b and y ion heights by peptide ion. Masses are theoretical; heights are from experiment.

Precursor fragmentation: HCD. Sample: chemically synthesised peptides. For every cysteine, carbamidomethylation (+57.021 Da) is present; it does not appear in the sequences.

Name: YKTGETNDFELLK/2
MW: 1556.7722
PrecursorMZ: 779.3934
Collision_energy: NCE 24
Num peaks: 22
147.113 9 y1+
260.197 7 y2+
292.166 54 b2+
373.281 6 y3+
393.213 10 b3+
450.235 3 b4+
579.277 9 b5+
633.814 3 y11++
649.392 11 y5+
649.799 3 b11++
680.325 2 b6+
697.862 18 y12++
706.341 3 b12++
878.462 5 y7+
909.395 8 b8+
979.509 15 y8+
1108.552 5 y9+
1165.573 28 y10+
1185.506 6 b10+
1266.621 100 y11+
1298.590 10 b11+
1411.674 11 b12+

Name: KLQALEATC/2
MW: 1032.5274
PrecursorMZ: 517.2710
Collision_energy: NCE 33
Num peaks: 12
179.048 100 y1+
242.186 2 b2+
280.096 30 y2+
351.133 3 y3+
370.245 5 b3+
428.250 2 b8++
441.282 5 b4+
480.176 1 y4+
554.366 9 b5+
683.409 10 b6+
754.446 11 b7+
855.493 7 b8+

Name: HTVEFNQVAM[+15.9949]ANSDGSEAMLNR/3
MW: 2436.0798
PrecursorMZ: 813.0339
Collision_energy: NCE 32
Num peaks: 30
175.119 57 y1+
239.114 23 b2+
289.162 29 y2+
338.182 18 b3+
364.672 25 b6++
402.246 41 y3+
428.701 59 b7++
467.225 51 b4+
478.235 50 b8++
513.754 23 b9++
533.286 27 y4+
587.271 6 b10++
604.324 57 y5+
614.293 44 b5+
728.336 39 b6+
733.366 26 y6+
856.395 100 b7+
877.420 93 y8+
955.463 45 b8+
992.447 53 y9+
1026.500 52 b9+
1079.479 56 y10+
1150.518 10 y21++
1173.536 9 b10+
1193.521 49 y11+
1244.573 12 b11+
1264.559 38 y12+
1358.616 7 b12+
1411.594 12 y13+
1482.631 12 y14+

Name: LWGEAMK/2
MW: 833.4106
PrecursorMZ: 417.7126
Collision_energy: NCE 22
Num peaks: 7
147.113 12 y1+
300.171 26 b2+
349.190 5 y3+
361.171 6 y6++
535.254 100 y5+
688.312 4 b6+
721.334 87 y6+

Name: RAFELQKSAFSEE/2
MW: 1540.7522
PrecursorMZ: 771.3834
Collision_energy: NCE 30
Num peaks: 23
148.060 20 y1+
228.146 3 b2+
277.103 11 y2+
364.135 23 y3+
375.214 9 b3+
437.251 4 b7++
480.767 15 b8++
504.257 30 b4+
511.203 15 y4+
516.285 18 b9++
582.241 5 y5+
589.819 14 b10++
617.341 33 b5+
633.336 21 b11++
669.273 4 y6+
697.857 27 b12++
745.399 100 b6+
797.368 15 y7+
873.494 55 b7+
960.526 18 b8+
1031.563 28 b9+
1178.632 18 b10+
1265.664 7 b11+

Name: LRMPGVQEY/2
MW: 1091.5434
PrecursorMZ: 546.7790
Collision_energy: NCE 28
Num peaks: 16
182.081 59 y1+
270.192 11 b2+
311.124 13 y2+
327.691 10 b6++
391.721 26 b7++
401.233 19 b3+
439.182 7 y3+
456.242 32 b8++
498.286 2 b4+
555.307 20 b5+
654.376 96 b6+
692.325 12 y6+
782.434 100 b7+
823.365 5 y7+
911.477 51 b8+
979.467 2 y8+

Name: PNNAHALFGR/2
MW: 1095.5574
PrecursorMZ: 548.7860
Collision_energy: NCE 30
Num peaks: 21
175.119 15 y1+
212.103 47 b2+
232.140 17 y2+
326.146 42 b3+
350.698 20 y6++
359.685 2 b7++
379.209 27 y3+
386.217 7 y7++
397.183 30 b4+
443.238 27 y8++
492.293 33 y4+
500.260 78 y9++
534.242 21 b5+
563.330 90 y5+
605.279 15 b6+
700.389 100 y6+
718.363 10 b7+
771.426 46 y7+
865.432 5 b8+
885.469 55 y8+
999.512 26 y9+

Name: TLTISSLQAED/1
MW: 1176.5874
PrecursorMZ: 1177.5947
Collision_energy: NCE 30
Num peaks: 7
215.139 75 b2+
316.187 100 b3+
462.183 40 y4+
516.303 27 b5+
603.335 30 b6+
716.419 26 b7+
844.477 21 b8+

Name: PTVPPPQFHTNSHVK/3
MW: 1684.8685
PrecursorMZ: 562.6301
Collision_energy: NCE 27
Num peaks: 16
147.113 2 y1+
199.108 13 b2+
246.181 2 y2+
298.176 6 b3+
395.229 1 b4+
411.714 1 y7++
597.804 10 y10++
646.331 22 y11++
685.363 2 y6+
694.857 100 y12++
744.391 11 y13++
794.915 2 y14++
822.422 2 y7+
969.490 1 y8+
1194.601 3 y10+
1291.654 2 y11+

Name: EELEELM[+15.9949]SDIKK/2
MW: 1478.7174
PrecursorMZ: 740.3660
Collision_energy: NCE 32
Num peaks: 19
147.113 29 y1+
259.092 100 b2+
275.208 32 y2+
372.177 42 b3+
388.292 23 y3+
425.739 3 y7++
490.260 5 y8++
501.219 11 b4+
554.781 9 y9++
590.351 31 y5+
611.323 25 y10++
630.262 8 b5+
675.845 5 y11++
737.386 34 y6+
743.346 5 b6+
850.470 42 y7+
979.513 46 y8+
1108.555 42 y9+
1221.640 20 y10+